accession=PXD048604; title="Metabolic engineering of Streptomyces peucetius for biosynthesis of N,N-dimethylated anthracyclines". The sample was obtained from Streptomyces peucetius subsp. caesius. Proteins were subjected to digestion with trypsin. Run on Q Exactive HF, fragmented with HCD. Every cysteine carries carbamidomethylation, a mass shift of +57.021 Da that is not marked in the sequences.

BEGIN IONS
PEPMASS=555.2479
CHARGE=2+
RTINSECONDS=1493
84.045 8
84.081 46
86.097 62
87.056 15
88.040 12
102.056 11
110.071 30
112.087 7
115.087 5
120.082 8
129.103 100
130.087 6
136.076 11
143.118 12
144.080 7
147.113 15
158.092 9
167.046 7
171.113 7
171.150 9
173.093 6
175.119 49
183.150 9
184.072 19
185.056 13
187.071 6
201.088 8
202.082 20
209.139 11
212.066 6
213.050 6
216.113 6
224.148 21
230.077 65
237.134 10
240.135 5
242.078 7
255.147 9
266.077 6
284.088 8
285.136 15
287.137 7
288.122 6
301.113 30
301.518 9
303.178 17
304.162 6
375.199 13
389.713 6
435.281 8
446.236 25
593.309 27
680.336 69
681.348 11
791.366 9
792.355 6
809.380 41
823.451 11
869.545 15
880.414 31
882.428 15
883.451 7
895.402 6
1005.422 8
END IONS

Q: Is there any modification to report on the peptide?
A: No.

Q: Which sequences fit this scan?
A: NDAESFAAER [very high, 99%]

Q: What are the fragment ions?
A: y6 = 680.336; b2 = 230.077; y1 = 175.119; y7 = 809.380; y8 = 880.414; b3 = 301.113; y5 = 593.309; y4 = 446.236; a2 = 202.082; a1 = 87.056; y3 = 375.199; imm D = 88.040; imm E = 102.056; y1-NH3 = 158.092; y7-H2O = 791.366; imm E-H2O = 84.045; imm F = 120.082; b3-NH3 = 284.088; int AE = 201.088; y2-NH3 = 287.137; imm R-NH3 = 112.087; y2 = 304.162; int AE-CO = 173.093; int AES = 288.122; b2-NH3 = 213.050; int DA = 187.071; b2-H2O = 212.066; y7-NH3 = 792.355

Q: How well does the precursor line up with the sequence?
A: The expected m/z is 555.2465, making the error +2.5 ppm.